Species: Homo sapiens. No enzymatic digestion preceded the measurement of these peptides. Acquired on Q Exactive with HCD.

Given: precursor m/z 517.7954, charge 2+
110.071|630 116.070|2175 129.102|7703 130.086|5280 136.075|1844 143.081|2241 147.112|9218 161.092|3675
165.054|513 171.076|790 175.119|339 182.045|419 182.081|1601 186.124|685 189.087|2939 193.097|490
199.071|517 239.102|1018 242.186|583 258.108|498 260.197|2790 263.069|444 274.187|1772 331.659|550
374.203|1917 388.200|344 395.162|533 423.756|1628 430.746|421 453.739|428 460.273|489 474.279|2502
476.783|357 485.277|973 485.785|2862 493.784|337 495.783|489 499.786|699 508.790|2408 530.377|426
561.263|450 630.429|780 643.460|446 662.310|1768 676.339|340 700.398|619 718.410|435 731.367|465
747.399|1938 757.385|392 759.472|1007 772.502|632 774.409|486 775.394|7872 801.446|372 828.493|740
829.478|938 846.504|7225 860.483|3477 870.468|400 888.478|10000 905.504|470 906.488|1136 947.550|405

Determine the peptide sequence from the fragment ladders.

For the precursor at m/z 517.7954 in charge state 2+, the neutral mass is 1033.576 Da.

y series, C-terminal residue first, counted from water plus a proton (19.018):
y1 147.112: +128.094 = K
y2 260.197: +113.085 = L/I
y? 630.429: +370.232 = an open gap
y? 759.472: +129.043 = E
y? 846.504: +87.032 = S
y? 947.550: +101.046 = T
End of the y ladder to MH+: 87.03 = S

b series from the N-terminal end, starting value H+ (1.007):
b2 189.087: +188.080 = a gap (could be G + M, or S + T, in either order)
b? 561.263: +372.176 = tentatively W + W
b? 662.310: +101.047 = T
b? 775.394: +113.084 = L/I
b? 888.478: +113.084 = L/I
Gap from the last b ion to MH+ - H2O: 128.09 = K

Across the two ladders, b 561.263 to the complement of y 630.429: 156.10 = R

This spectrum was matched to STSERTLLK, which has a computed mass of 1033.577 Da. Caveat: nothing in these steps tells L from I.

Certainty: high
Labelled peaks: y(1)+ = 147.11 | y(2)+ = 260.20 | y(5)+ = 630.43 | y(6)+ = 759.47 | y(7)+ = 846.50 | y(7)++ = 423.76 | y(8)+ = 947.55 | y(8)++ = 474.28 | b(2)+ = 189.09 | b(5)+ = 561.26 | b(6)+ = 662.31 | b(6)++ = 331.66 | b(7)+ = 775.39 | b(7)++ = 388.20 | b(8)+ = 888.48 | y(1)-H2O+ = 129.10 | y(1)-NH3+ = 130.09 | y(2)-H2O+ = 242.19 | y(7)-H2O+ = 828.49 | y(7)-NH3+ = 829.48 | b(2)-H2O+ = 171.08 | b(3)-H2O+ = 258.11 | b(7)-H2O+ = 757.39 | b(8)-H2O+ = 870.47 | a(2)+ = 161.09 | a(7)+ = 747.40 | a(8)+ = 860.48 | precursor-H2O++ = 508.79